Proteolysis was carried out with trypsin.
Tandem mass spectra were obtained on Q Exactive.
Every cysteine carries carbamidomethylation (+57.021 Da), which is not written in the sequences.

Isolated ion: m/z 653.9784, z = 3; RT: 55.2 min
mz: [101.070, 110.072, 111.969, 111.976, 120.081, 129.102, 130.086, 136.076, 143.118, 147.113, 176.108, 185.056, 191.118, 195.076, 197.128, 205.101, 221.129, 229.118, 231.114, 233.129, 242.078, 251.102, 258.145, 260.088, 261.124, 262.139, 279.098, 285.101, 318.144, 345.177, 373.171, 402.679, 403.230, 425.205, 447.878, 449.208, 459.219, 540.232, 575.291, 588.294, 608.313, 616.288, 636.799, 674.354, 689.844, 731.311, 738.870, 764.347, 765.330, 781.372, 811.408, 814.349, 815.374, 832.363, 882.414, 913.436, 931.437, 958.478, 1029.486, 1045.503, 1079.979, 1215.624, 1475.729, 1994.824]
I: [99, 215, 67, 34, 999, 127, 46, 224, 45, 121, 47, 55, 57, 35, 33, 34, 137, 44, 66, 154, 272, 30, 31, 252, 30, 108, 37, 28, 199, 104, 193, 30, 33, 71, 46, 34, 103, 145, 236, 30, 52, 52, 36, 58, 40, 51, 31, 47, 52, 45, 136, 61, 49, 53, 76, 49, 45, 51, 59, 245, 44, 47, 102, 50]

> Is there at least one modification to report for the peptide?
Yes. Reportable: oxidation on M3.

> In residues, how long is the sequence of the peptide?
16 amino acid residues.

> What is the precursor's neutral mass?
Subtract 1.00728 from the m/z and multiply the result by 3: 1958.913 Da.

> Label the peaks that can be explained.
101.070 [imm(Q)] | 110.072 [imm(H)] | 120.081 [imm(F)] | 129.102 [y1-H2O] | 130.086 [y1-NH3] | 136.076 [imm(Y)] | 147.113 [y1] | 191.118 [a2] | 229.118 [int(LD)] | 251.102 [int(DY-CO)] | 262.139 [y2] | 279.098 [int(DY)] | 285.101 [int(M(+15.99)H)] | 425.205 [y3] | 540.232 [y4] | 588.294 [a5] | 616.288 [b5] | 731.311 [b6] | 764.347 [y6-NH3] | 781.372 [y6] | 814.349 [b7-H2O] | 832.363 [b7] | 882.414 [y7] | 913.436 [b8-H2O] | 931.437 [b8] | 1029.486 [y8]

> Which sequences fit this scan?
* AFM(+15.99)HLDTVFTQIDYDK [99%]
Probably co-isolated: DSGLIPYGISFHVGSQQR [z=3] - 260.088 [b3] | 373.171 [b4] | 575.291 [y5] | 674.354 [y6] | 958.478 [y8] | 1215.624 [y11] | 1475.729 [y13]